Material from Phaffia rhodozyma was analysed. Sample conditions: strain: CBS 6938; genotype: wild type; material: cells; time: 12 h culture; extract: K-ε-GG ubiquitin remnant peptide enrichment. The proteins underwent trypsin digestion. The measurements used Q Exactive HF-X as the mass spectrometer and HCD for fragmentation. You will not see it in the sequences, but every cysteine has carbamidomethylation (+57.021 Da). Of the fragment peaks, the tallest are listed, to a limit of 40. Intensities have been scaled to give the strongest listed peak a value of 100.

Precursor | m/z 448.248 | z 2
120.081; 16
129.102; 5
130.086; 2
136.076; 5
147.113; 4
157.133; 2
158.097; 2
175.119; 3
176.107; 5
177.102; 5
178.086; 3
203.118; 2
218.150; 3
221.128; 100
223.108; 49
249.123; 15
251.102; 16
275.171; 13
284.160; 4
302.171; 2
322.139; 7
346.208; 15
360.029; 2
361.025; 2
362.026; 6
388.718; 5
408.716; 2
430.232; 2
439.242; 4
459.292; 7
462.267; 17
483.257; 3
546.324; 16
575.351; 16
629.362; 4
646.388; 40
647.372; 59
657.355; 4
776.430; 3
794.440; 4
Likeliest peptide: TFTSIAGAK (99%)
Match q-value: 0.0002; Protein: 2-isopropylmalate synthase (A0A0F7SIS5); Position in protein: 133-141; Species: Phaffia rhodozyma; Measured neutral mass: 894.481 Da; Residues the ladder does not order: none
Peak identities: 120.081 is imm. F; 129.102 is y1-H2O; 130.086 is y1-NH3; 147.113 is y1; 218.150 is y2; 221.128 is a2; 249.123 is b2; 275.171 is y3; 284.160 is int(TSI-H2O); 302.171 is int(TSI); 346.208 is y4; 388.718 is y8-H2O²⁺; 439.242 is p-H2O²⁺; 459.292 is y5; 546.324 is y6; 629.362 is y7-H2O; 647.372 is y7; 776.430 is y8-H2O; 794.440 is y8